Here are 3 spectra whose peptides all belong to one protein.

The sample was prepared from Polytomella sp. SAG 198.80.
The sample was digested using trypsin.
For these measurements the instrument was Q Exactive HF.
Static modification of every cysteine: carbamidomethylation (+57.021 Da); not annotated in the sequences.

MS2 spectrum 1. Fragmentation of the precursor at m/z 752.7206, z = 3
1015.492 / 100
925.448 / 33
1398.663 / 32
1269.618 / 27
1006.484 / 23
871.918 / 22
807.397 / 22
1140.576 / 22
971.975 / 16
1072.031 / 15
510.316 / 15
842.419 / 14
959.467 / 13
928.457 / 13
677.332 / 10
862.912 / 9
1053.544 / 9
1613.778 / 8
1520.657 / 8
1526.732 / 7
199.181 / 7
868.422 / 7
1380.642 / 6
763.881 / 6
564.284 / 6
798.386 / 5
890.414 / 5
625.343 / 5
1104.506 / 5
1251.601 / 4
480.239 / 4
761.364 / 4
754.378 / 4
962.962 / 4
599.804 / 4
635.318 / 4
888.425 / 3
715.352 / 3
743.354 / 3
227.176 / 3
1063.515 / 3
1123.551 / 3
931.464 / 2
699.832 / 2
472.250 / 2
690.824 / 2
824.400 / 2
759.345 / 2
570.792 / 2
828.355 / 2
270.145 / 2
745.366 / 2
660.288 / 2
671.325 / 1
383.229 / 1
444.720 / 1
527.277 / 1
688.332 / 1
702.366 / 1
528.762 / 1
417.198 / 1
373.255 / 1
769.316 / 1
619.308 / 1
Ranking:
1) IISSIESKEESKGNEDHVVR, probability 99%
Fragment annotation: [(199.181, "a2"), (227.176, "b2"), (373.255, "y3"), (383.229, "b4-H2O"), (417.198, "SSIE internal"), (510.316, "y4"), (527.277, "y9(2+)"), (570.792, "y10(2+)"), (625.343, "y5"), (635.318, "y11(2+)"), (677.332, "y18(3+)"), (690.824, "y12-H2O(2+)"), (699.832, "y12(2+)"), (754.378, "y6"), (763.881, "y13(2+)"), (798.386, "y14-H2O(2+)"), (807.397, "y14(2+)"), (862.912, "y15-H2O(2+)"), (868.422, "y7"), (871.918, "y15(2+)"), (925.448, "y8"), (928.457, "y16(2+)"), (962.962, "y17-H2O(2+)"), (971.975, "y17(2+)"), (1006.484, "y18-H2O(2+)"), (1015.492, "y18(2+)"), (1053.544, "y9"), (1063.515, "y19-NH3(2+)"), (1072.031, "y19(2+)"), (1123.551, "y10-NH3"), (1140.576, "y10"), (1251.601, "y11-H2O"), (1269.618, "y11"), (1380.642, "y12-H2O"), (1398.663, "y12"), (1613.778, "y14")]
Likely also present: TVVHQHEGAPAAAPVSSSDGM(+15.99)DPCISHTK, charge 4, m/z 751.35; its peaks: y4 472.250, b6 702.366, y6 745.366, y7 842.419, b9 959.467

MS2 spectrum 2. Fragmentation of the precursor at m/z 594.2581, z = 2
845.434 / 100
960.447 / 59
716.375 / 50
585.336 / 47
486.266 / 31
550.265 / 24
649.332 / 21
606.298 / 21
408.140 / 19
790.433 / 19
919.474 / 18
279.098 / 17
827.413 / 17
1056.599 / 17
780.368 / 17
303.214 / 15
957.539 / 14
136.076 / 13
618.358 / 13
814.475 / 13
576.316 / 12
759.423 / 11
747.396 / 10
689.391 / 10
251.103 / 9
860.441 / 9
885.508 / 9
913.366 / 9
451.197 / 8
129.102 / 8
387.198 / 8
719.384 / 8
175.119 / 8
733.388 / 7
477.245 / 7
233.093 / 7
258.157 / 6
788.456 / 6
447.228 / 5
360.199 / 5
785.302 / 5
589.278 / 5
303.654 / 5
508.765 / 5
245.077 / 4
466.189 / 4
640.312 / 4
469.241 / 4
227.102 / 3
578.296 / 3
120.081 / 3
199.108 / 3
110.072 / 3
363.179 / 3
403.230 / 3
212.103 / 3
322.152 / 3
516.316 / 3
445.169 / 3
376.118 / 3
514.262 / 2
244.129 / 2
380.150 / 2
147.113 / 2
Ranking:
1) YDEMVVEM(+15.99)R, probability 99%
Fragment annotation: [(136.076, "imm(Y)"), (175.119, "y1"), (251.103, "a2"), (258.157, "y2-CH4SO"), (279.098, "b2"), (322.152, "y2"), (387.198, "y3-CH4SO"), (408.140, "b3"), (451.197, "y3"), (486.266, "y4-CH4SO"), (550.265, "y4"), (585.336, "y5-CH4SO"), (649.332, "y5"), (716.375, "y6-CH4SO"), (780.368, "y6"), (960.447, "y8-CH4SO")]

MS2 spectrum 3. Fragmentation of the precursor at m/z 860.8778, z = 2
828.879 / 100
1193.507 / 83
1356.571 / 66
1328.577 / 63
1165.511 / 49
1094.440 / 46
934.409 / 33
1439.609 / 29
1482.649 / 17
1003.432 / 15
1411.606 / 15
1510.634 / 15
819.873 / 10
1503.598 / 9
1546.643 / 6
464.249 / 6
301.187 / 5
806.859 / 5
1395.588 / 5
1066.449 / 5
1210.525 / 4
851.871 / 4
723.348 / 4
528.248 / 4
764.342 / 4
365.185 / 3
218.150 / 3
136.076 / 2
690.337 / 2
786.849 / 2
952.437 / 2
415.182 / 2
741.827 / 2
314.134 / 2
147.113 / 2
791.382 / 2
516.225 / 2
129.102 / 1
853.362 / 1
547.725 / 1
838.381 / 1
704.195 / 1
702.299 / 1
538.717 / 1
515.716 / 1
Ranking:
1) (+42.01)-STTTTREDCVYM(+15.99)AK, probability 99%
Fragment annotation: [(129.102, "y1-H2O"), (136.076, "imm(Y)"), (147.113, "y1"), (218.150, "y2"), (301.187, "y3-CH4SO"), (314.134, "b3-H2O"), (365.185, "y3"), (415.182, "b4-H2O"), (464.249, "y4-CH4SO"), (516.225, "b5-H2O"), (528.248, "y4"), (538.717, "b9-H2O(2+)"), (547.725, "b9(2+)"), (690.337, "b6"), (723.348, "y6-CH4SO"), (828.879, "prec-CH4SO(2+)"), (851.871, "prec-H2O(2+)"), (934.409, "b8"), (1066.449, "a9"), (1094.440, "b9"), (1165.511, "a10"), (1193.507, "b10"), (1328.577, "a11"), (1356.571, "b11"), (1439.609, "b12-CH4SO"), (1503.598, "b12")]

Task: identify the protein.
14-3-3 domain-containing protein (PPAR00522_LOCUS3004, A0A7S0YEX3, Polytomella parva).

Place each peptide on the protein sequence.
STTTTREDCVYMAK (2-15), YDEMVVEMR (23-31), IISSIESKEESKGNEDHVVR (67-86).

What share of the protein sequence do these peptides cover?
43 out of 259 residues (17%).